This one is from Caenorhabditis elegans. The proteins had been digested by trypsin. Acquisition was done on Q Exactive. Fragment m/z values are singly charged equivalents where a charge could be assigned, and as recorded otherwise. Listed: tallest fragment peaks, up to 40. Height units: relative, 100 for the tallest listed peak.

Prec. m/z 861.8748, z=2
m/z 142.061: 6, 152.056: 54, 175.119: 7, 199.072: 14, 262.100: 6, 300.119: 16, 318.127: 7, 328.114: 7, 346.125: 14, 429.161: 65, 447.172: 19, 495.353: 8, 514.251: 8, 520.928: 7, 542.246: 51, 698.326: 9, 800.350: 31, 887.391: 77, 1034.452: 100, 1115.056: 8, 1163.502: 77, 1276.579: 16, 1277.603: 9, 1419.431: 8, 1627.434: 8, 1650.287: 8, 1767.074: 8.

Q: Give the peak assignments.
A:
175.12  y1 +R
800.35  y6
887.39  y7 +S
1034.45  y8 +F
1163.50  y9 +E
1276.58  y10 +L
346.13  b3 +(+42.01)-SSE
447.17  b4 +T
199.07  b2-18
328.11  b3-18
429.16  b4-18
542.25  b5-18
318.13  a3

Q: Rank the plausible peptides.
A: (+42.01)-SSETLEFSGC(+57.02)NFFR
P(correct): 99%

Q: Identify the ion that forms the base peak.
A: m/z 1034.452 is y8: the last 8 residues (FSGCNFFR), charge 1+.

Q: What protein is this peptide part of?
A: Probable RNA 3'-terminal phosphate cyclase-like protein (ZK1127.5, Q23400), residues 2 to 15.